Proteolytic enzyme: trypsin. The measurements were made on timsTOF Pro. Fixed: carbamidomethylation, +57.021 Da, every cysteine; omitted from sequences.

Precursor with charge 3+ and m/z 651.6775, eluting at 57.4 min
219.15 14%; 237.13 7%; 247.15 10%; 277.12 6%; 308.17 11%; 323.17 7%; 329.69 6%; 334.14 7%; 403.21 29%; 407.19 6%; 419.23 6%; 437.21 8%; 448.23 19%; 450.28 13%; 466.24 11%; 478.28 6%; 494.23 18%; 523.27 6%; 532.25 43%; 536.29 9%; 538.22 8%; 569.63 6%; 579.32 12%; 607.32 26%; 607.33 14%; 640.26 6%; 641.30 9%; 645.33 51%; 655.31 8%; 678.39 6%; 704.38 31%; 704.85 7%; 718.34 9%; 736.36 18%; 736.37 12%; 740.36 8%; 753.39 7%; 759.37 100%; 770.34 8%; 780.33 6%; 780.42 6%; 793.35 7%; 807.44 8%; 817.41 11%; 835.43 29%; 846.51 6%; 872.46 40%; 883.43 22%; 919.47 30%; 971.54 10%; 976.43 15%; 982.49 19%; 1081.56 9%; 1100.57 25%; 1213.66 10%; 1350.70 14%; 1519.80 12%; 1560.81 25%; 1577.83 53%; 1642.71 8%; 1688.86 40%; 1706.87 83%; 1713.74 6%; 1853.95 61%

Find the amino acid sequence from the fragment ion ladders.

The precursor at m/z 651.6775, charge 3+, has a neutral mass of 1952.011 Da.

y-ion series, C-terminus onward, starting at 19.018 (water plus a proton):
y ion 403.21: +384.19 = a gap (residues unknown)
y ion 532.25: +129.04 = E
y ion 645.33: +113.08 = L/I
y ion 759.37: +114.04 = N
y ion 872.46: +113.09 = L/I
y ion 971.54: +99.08 = V
y ion 1100.57: +129.03 = E
y ion 1213.66: +113.09 = L/I
y ion 1350.70: +137.04 = H
y ion 1577.83: +227.13 = a gap (could be A + R, or L/I + N, or Q + V, in either order)
y ion 1706.87: +129.04 = E
y ion 1853.95: +147.08 = F
From the last y ion to the whole peptide (MH+): 99.07 = V

b series read N-terminus first; origin at a proton (1.007):
b2 247.15: +246.14 = a gap (could be F + V, in either order)
b ion 740.36: +493.21 = a gap (residues unknown)
b ion 982.49: +242.13 = a gap (could be E + L/I, or K + N, in either order)
b ion 1081.56: +99.07 = V

That gives VFE[227.13]HLEVLNLE[384.19]; these steps do not settle the rest. L stands for leucine or isoleucine, which have the same mass.

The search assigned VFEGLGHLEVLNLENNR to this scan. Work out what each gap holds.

227.13 Da is GLG, whose residues add up to 227.127.
384.19 Da is NNR, whose residues add up to 384.187.
Its calculated mass is 1952.012 Da, and the precursor gives 1952.011.

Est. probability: 99%
Ions assigned:
ion	m/z
y3 +NNR	403.21
y4 +E	532.25
y5 +L	645.33
y5(2+)	323.17
y6 +N	759.37
y7 +L	872.46
y8 +V	971.54
y9 +E	1100.57
y10 +L	1213.66
y10(2+)	607.33
y11 +H	1350.70
y12(2+) +G	704.38
y14 +GL	1577.83
y15 +E	1706.87
y16 +F	1853.95
b2 +VF	247.15
b7	740.36
b9 +LE	982.49
b10 +V	1081.56
y14-17	1560.81
y14-18(2+)	780.42
y15-18	1688.86
b8-18	835.43
a2	219.15
FE internal	277.12
LGH internal	308.17
GHLE internal	437.21